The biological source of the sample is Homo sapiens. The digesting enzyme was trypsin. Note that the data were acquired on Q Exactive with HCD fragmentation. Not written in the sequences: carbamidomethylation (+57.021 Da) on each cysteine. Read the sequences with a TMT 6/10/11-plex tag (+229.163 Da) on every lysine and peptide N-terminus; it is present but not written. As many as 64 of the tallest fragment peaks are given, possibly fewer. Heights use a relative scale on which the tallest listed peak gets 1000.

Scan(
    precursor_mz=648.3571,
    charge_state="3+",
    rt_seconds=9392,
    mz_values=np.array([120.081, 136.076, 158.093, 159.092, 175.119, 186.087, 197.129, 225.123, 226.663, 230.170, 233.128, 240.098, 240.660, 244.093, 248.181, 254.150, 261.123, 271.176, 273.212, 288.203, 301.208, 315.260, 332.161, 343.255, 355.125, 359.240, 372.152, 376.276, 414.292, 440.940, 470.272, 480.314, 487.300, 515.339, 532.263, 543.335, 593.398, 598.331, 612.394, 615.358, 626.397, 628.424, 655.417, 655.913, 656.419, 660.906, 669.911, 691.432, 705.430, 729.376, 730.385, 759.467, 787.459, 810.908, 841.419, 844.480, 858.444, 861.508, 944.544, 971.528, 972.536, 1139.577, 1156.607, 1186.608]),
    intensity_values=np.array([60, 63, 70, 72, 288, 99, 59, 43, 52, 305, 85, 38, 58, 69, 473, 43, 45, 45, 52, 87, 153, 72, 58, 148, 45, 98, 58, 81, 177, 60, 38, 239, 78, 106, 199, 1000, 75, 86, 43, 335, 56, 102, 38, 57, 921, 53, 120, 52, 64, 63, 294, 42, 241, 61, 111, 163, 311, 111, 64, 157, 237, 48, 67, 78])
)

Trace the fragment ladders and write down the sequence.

Neutral mass 1942.049 Da (precursor m/z 648.3571, 3+).

From the C-terminus, the y series, with water plus one proton (19.018) as its origin:
y1 175.119: +156.101 = R
y2 288.203: +113.084 = L/I
y3 359.240: +71.037 = A
y4 487.300: +128.060 = Q
y5 615.358: +128.058 = Q
y6 730.385: +115.027 = D
y7 858.444: +128.059 = Q
y8 971.528: +113.084 = L/I
y10 1156.607: +185.079 = a gap that fits A + N, or G + Q (order open)
Remainder from the last y ion to MH+: 786.45 = a gap, not read here

The b series is read from the N-terminus and starts from a proton (1.007):
b1 301.208: +300.201 = A with the terminal +229.16
b2 414.292: +113.084 = L/I
b3 543.335: +129.043 = E
b4 656.419: +113.084 = L/I
b5 787.459: +131.040 = M
b6 844.480: +57.021 = G
b7 972.536: +128.056 = Q

Answer: the peptide is ALELMGQLQDQQALR, with calculated mass 1942.051 Da. The mass differences alone cannot distinguish L from I.

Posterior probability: 99%
Fragment assignments:
- 543.335: b(3)
- 656.419: b(4)
- 615.358: y(5)
- 858.444: y(7)
- 230.170: intact tag
- 730.385: y(6)
- 175.119: y(1)
- 787.459: b(5)
- 972.536: b(7)
- 414.292: b(2)
- 844.480: b(6)
- 971.528: y(8)
- 301.208: b(1)
- 841.419: y(7)-NH3
- 515.339: a(3)
- 628.424: a(4)
- 186.087: internal-GQ
- 359.240: y(3)
- 288.203: y(2)
- 598.331: y(5)-NH3
- 487.300: y(4)
- 158.093: y(1)-NH3
- 244.093: internal-QD
- 1156.607: y(10)
- 944.544: a(7)
- 372.152: internal-QDQ
- 273.212: a(1)
- 1139.577: y(10)-NH3
- 271.176: y(2)-NH3
- 759.467: a(5)
- 470.272: y(4)-NH3